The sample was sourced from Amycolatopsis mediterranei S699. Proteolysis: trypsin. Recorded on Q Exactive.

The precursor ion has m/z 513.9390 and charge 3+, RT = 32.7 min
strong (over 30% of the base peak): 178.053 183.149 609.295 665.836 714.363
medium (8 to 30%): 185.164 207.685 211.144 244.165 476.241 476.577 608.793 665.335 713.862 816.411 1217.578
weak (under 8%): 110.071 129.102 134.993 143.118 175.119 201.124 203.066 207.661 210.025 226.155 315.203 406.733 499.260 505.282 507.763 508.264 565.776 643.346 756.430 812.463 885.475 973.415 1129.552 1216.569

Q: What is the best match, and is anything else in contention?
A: IPISDEELERNPK
Probability: 99%
Other possibilities: -

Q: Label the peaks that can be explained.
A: 129.102 = y1-H2O, 183.149 = a2, 211.144 = b2, 226.155 = y2-H2O, 244.165 = y2, 476.241 = y12(3+), 507.763 = y8(2+), 508.264 = prec-NH3(3+), 608.793 = y10(2+), 643.346 = y5, 665.335 = y11(2+), 713.862 = y12(2+), 756.430 = y6, 885.475 = y7, 1129.552 = y9, 1216.569 = y10